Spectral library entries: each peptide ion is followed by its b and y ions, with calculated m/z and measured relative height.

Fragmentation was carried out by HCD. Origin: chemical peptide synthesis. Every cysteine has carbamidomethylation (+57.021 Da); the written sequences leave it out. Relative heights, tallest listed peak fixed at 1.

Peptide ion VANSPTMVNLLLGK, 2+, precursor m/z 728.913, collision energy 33
147.113 ... 0.08 (y(1)); 171.113 ... 0.44 (b(2)); 204.134 ... 0.37 (y(2));
285.156 ... 0.29 (b(3)); 317.218 ... 0.28 (y(3)); 372.188 ... 0.22 (b(4));
430.302 ... 0.14 (y(4)); 469.241 ... 0.01 (b(5)); 543.323 ... 0.49 (y(10)++);
570.288 ... 0.01 (b(6)); 586.839 ... 0.08 (y(11)++); 657.429 ... 0.24 (y(6));
701.329 ... 0.01 (b(7)); 756.498 ... 0.24 (y(7)); 800.397 ... 0.01 (b(8));
887.538 ... 0.22 (y(8)); 914.440 ... 0.02 (b(9)); 988.586 ... 0.23 (y(9));
1027.524 ... 0.02 (b(10)); 1085.639 ... 1.00 (y(10)); 1140.608 ... 0.02 (b(11));
1172.671 ... 0.21 (y(11)); 1286.714 ... 0.12 (y(12)); 1357.751 ... 0.04 (y(13))

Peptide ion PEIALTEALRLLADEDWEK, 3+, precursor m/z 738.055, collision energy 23
147.113 ... 0.04 (y(1)); 227.103 ... 0.65 (b(2)); 276.155 ... 0.01 (y(2));
340.187 ... 0.28 (b(3)); 411.224 ... 0.19 (b(4)); 462.235 ... 0.08 (y(3));
524.308 ... 0.15 (b(5)); 547.814 ... 0.10 (b(10)++); 577.262 ... 0.04 (y(4));
604.356 ... 0.25 (b(11)++); 625.356 ... 0.04 (b(6)); 637.822 ... 0.07 (y(10)++);
660.898 ... 0.22 (b(12)++); 694.364 ... 0.05 (y(11)++); 696.417 ... 0.10 (b(13)++);
706.304 ... 0.10 (y(5)); 729.883 ... 0.13 (y(12)++); 753.930 ... 0.08 (b(14)++);
794.404 ... 0.12 (y(13)++); 818.451 ... 0.02 (b(15)++); 821.331 ... 0.09 (y(6));
844.928 ... 0.50 (y(14)++); 875.965 ... 0.09 (b(16)++); 892.368 ... 0.18 (y(7));
901.470 ... 0.43 (y(15)++); 936.989 ... 0.76 (y(16)++); 938.519 ... 0.02 (b(9));
993.531 ... 1.00 (y(17)++); 1033.526 ... 0.05 (b(18)++); 1058.052 ... 0.16 (y(18)++);
1118.536 ... 0.02 (y(9))

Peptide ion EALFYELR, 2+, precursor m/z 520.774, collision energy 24
175.119 ... 0.05 (y(1)); 201.087 ... 0.26 (b(2)); 288.203 ... 0.14 (y(2));
314.171 ... 0.11 (b(3)); 364.192 ... 0.18 (y(5)++); 417.246 ... 0.32 (y(3));
420.734 ... 0.13 (y(6)++); 461.239 ... 0.02 (b(4)); 580.309 ... 1.00 (y(4));
624.303 ... 0.01 (b(5)); 727.377 ... 0.71 (y(5)); 840.461 ... 0.26 (y(6));
911.499 ... 0.02 (y(7))

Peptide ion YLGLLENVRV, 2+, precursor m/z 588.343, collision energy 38
118.086 ... 0.01 (y(1)); 274.187 ... 0.06 (y(2)); 277.155 ... 0.26 (b(2));
334.176 ... 0.29 (b(3)); 365.216 ... 0.01 (y(6)++); 373.256 ... 0.04 (y(3));
447.260 ... 0.01 (b(4)); 487.299 ... 0.18 (y(4)); 616.341 ... 0.29 (y(5));
729.425 ... 0.43 (y(6)); 842.509 ... 0.10 (y(7)); 899.531 ... 1.00 (y(8));
1012.615 ... 0.12 (y(9))

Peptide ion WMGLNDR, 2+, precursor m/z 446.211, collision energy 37
175.119 ... 0.66 (y(1)); 318.127 ... 0.02 (b(2)); 375.149 ... 0.01 (b(3));
404.189 ... 0.14 (y(3)); 517.273 ... 0.15 (y(4)); 574.294 ... 1.00 (y(5));
705.335 ... 0.65 (y(6))

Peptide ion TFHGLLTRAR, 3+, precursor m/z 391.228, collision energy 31
175.119 ... 0.39 (y(1)); 246.156 ... 0.04 (y(2)); 249.123 ... 0.02 (b(2));
308.698 ... 0.05 (y(5)++); 365.240 ... 0.05 (y(6)++); 386.182 ... 0.04 (b(3));
393.751 ... 1.00 (y(7)++); 402.257 ... 0.02 (y(3)); 462.280 ... 0.87 (y(8)++);
503.305 ... 0.60 (y(4)); 535.815 ... 0.07 (y(9)++); 616.389 ... 0.02 (y(5));
729.473 ... 0.01 (y(6)); 786.494 ... 0.07 (y(7))

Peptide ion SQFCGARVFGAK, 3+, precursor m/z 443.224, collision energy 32
147.113 ... 0.40 (y(1)); 216.098 ... 0.44 (b(2)); 218.150 ... 0.09 (y(2));
261.158 ... 0.01 (y(5)++); 275.171 ... 0.15 (y(3)); 339.208 ... 0.02 (y(6)++);
363.166 ... 0.02 (b(3)); 374.727 ... 0.02 (y(7)++); 403.238 ... 0.27 (y(8)++);
422.240 ... 0.04 (y(4)); 483.253 ... 0.57 (y(9)++); 521.308 ... 0.04 (y(5));
556.787 ... 1.00 (y(10)++); 620.816 ... 0.02 (y(11)++); 805.468 ... 0.30 (y(8));
965.499 ... 0.14 (y(9))

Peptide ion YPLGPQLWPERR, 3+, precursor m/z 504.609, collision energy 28
166.114 ... 0.05 (y(2)++); 175.119 ... 0.02 (y(1)); 261.123 ... 0.11 (b(2));
279.161 ... 0.01 (y(4)++); 331.220 ... 0.04 (y(2)); 372.201 ... 0.01 (y(5)++);
374.207 ... 0.03 (b(3)); 428.743 ... 0.01 (y(6)++); 431.229 ... 0.02 (b(4));
541.299 ... 0.13 (y(8)++); 557.315 ... 0.04 (y(4)); 569.809 ... 0.76 (y(9)++);
626.352 ... 1.00 (y(10)++); 656.340 ... 0.01 (b(6)); 674.878 ... 0.65 (y(11)++);
743.395 ... 0.01 (y(5)); 769.424 ... 0.02 (b(7)); 1181.599 ... 0.01 (b(10))

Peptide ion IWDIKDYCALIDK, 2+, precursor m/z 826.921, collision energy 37
147.113 ... 0.63 (y(1)); 262.140 ... 0.82 (y(2)); 300.171 ... 0.45 (b(2));
375.224 ... 0.36 (y(3)); 415.198 ... 1.00 (b(3)); 488.308 ... 0.21 (y(4));
559.345 ... 0.17 (y(5)); 563.284 ... 0.18 (y(9)++); 677.340 ... 0.14 (y(11)++);
882.439 ... 0.25 (y(7)); 997.466 ... 0.41 (y(8)); 1125.561 ... 0.27 (y(9));
1165.535 ... 0.18 (b(9))

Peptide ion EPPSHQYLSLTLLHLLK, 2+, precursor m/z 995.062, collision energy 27
373.281 ... 0.16 (y(3)); 510.340 ... 0.31 (y(4)); 623.424 ... 0.10 (y(5));
789.972 ... 0.15 (y(13)++); 808.925 ... 0.19 (b(14)++); 882.014 ... 0.36 (y(15)++);
922.009 ... 0.21 (b(16)++); 930.541 ... 1.00 (y(16)++); 1037.672 ... 0.21 (y(9));
1150.756 ... 0.13 (y(10)); 1313.819 ... 0.30 (y(11)); 1441.878 ... 0.26 (y(12));
1479.784 ... 0.10 (b(13)); 1763.021 ... 0.16 (y(15))

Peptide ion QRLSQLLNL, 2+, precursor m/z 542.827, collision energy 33
132.102 ... 0.08 (y(1)); 246.145 ... 0.34 (y(2)); 285.167 ... 0.05 (b(2));
307.174 ... 0.12 (b(5)++); 359.229 ... 0.03 (y(3)); 363.716 ... 0.12 (b(6)++);
398.251 ... 0.03 (b(3)); 420.259 ... 0.02 (b(7)++); 472.313 ... 0.01 (y(4));
477.280 ... 0.01 (b(8)++); 485.283 ... 0.05 (b(4)); 613.342 ... 0.66 (b(5));
726.426 ... 1.00 (b(6)); 839.510 ... 0.64 (b(7)); 953.553 ... 0.14 (b(8))